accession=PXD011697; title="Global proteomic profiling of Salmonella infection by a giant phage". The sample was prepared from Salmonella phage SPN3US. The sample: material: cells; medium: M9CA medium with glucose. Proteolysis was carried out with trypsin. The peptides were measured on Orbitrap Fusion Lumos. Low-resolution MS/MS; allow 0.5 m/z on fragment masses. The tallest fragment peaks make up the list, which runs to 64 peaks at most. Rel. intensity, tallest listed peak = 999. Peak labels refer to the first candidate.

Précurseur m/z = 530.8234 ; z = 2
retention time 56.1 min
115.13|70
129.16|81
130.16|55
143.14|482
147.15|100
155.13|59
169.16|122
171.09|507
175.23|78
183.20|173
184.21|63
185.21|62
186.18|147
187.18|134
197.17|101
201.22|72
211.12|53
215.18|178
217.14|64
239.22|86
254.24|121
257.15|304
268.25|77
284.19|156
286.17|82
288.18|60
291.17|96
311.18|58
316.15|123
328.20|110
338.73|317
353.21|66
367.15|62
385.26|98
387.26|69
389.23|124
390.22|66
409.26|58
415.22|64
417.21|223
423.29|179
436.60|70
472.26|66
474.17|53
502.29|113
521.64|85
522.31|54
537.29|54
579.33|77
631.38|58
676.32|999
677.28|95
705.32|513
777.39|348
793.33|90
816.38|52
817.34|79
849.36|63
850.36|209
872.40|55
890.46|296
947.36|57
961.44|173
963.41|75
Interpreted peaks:
m/z 147.15: y1
m/z 423.29: y3
m/z 522.31: y4
m/z 579.33: y5
m/z 676.32: y6
m/z 338.73: y6^2+
m/z 777.39: y7
m/z 389.23: y7^2+
m/z 890.46: y8
m/z 961.44: y9
m/z 171.09: b2
m/z 284.19: b3
m/z 385.26: b4
m/z 129.16: y1-18
m/z 872.40: y8-18
m/z 367.15: b4-18
m/z 143.14: a2
m/z 521.64: precursor-18^2+
m/z 677.28: y6 13C
Proposed sequence: VALTPGVYIK
Assignment confidence: 0.99
Mods: none; Chemical formula: C51H85N11O13; Explained intensity: 48%; Cleavages seen: 8 of 9; Protein: Uncharacterized protein (SPN3US_0129, G5DEM2); Position in protein: 107-116; Measured neutral mass: 1059.632 Da